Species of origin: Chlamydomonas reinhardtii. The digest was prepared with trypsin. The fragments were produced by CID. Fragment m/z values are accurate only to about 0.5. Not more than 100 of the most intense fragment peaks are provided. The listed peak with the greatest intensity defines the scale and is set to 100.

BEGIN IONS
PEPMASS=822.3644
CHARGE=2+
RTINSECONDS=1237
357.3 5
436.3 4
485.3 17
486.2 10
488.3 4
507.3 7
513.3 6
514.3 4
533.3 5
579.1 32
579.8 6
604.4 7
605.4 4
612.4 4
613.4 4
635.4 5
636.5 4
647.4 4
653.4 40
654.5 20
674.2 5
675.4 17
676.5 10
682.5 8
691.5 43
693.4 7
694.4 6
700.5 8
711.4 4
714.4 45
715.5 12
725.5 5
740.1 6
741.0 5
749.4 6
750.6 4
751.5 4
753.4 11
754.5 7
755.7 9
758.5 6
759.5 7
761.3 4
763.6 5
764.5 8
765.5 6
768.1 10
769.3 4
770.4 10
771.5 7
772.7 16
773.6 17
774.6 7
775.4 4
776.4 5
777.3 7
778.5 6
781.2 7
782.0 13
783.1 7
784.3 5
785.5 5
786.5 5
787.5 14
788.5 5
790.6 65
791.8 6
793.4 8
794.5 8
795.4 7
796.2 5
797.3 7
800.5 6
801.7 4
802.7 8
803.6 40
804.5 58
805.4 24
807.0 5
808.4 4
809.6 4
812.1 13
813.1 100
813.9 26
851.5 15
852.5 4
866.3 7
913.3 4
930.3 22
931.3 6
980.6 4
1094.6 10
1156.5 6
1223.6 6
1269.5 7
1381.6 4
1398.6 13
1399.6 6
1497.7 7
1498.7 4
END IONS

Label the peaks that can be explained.
- y3-H2O, 357.3
- y4, 488.3
- b10++, 579.1
- y10++, 612.4
- y12++, 691.5
- y6, 714.4
- y6 iso1, 715.5
- b7-NH3, 776.4
- b7, 793.4
- p-H2O++, 813.1
- y7, 851.5
- y7 iso1, 852.5
- b8-NH3, 913.3
- b8, 930.3
- b8 iso1, 931.3
- y8, 980.6
- y9, 1094.6
- b10, 1156.5
- y10, 1223.6
- b11, 1269.5
- y12, 1381.6
- b12, 1398.6
- b12 iso1, 1399.6
- b13, 1497.7
- b13 iso1, 1498.7

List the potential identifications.
M(ox)DGTENEHPEIEVK
Confidence in the match: 99%
Lower-ranked matches: none

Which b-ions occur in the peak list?
b7, b8, b10, b11, b12 and b13.

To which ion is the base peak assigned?
m/z 813.1 is assigned as p-H2O++, that is, the whole peptide after loss of water.

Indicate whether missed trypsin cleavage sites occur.
Zero.

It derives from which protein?
Protein disulfide-isomerase (PDI, O48949), residues 451 to 464.